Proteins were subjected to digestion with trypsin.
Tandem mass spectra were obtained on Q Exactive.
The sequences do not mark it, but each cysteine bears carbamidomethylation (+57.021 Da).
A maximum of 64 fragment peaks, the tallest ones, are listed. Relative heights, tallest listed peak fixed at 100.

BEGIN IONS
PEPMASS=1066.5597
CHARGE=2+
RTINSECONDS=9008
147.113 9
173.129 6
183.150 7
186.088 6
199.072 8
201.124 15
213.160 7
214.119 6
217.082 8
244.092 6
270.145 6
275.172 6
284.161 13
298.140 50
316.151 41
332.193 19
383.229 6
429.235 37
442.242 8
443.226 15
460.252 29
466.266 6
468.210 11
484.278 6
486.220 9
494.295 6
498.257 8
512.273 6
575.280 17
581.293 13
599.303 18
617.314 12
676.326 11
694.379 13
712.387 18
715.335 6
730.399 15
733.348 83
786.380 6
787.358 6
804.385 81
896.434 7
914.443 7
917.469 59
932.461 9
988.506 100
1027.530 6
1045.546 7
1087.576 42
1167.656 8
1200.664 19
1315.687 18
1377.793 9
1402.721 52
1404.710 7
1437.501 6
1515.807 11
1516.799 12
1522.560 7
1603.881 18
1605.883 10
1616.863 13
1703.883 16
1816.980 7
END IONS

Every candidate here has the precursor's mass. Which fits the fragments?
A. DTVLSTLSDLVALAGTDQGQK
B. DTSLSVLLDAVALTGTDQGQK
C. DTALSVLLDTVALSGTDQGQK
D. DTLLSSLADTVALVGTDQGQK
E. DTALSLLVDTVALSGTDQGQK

A: DTVLSTLSDLVALAGTDQGQK. Looking at matched b and y ions, we get 25 for A, 8 for B, 8 for C, 12 for D and 8 for E.

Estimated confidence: near certain, 99%
What each peak is:
y1	147.113
internal TV-CO	173.129
internal QG	186.088
b2-H2O	199.072
internal TV	201.124
internal VL	213.160
b2	217.082
internal DQ	244.092
y2	275.172
b3-H2O	298.140
b3	316.151
y3	332.193
b4	429.235
y4-H2O	442.242
y4-NH3	443.226
y4	460.252
b5-H2O	498.257
y5	575.280
b6-H2O	599.303
b6	617.314
y6	676.326
b7-H2O	712.387
y7-H2O	715.335
b7	730.399
y7	733.348
y8-H2O	786.380
y8-NH3	787.358
y8	804.385
b9-H2O	914.443
y9	917.469
b9	932.461
y10	988.506
b10-H2O	1027.530
b10	1045.546
y11	1087.576
y12	1200.664
y13	1315.687
y14	1402.721
y15	1515.807
y15 isotope	1516.799
y16	1616.863
y17	1703.883
y18	1816.980